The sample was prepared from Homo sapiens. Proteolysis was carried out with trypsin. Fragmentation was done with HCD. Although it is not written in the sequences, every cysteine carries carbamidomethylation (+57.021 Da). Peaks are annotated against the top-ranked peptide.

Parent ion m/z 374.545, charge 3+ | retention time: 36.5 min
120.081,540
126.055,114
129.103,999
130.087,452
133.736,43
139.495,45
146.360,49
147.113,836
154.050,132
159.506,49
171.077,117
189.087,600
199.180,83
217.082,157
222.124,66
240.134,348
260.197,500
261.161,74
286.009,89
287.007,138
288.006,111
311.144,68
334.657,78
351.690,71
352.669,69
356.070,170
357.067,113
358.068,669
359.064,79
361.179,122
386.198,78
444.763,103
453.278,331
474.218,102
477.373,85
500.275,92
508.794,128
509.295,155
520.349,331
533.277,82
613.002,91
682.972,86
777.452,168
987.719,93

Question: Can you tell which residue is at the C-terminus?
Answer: It is lysine (K).

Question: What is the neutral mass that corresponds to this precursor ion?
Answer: M = (m/z − 1.00728) × 3 = 1120.613 Da.

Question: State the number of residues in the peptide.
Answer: Its length is 9 residues.

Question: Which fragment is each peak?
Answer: 147.11 [y1 +K], 260.20 [y2 +L], 520.35 [y4 +FL], 777.45 [y6 +EQ], 453.28 [y7²⁺ +K], 217.08 [b2 +SE], 474.22 [b4 +KE], 129.10 [y1-H2O], 130.09 [y1-NH3], 444.76 [y7-NH3²⁺], 508.79 [y8-H2O²⁺], 189.09 [a2], 261.16 [int(FL)], 533.28 [int(KEQF)], 120.08 [imm. F], 509.30 [y8-H2O²⁺ 13C]

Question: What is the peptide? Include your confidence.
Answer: SEKEQFLLK
ID confidence: near certain

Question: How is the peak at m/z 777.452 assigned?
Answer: m/z: 777.452 | Ion: y6 | Description: the last 6 residues (EQFLLK), charge 1+

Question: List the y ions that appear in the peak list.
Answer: y1, y2, y4, y6 and y7.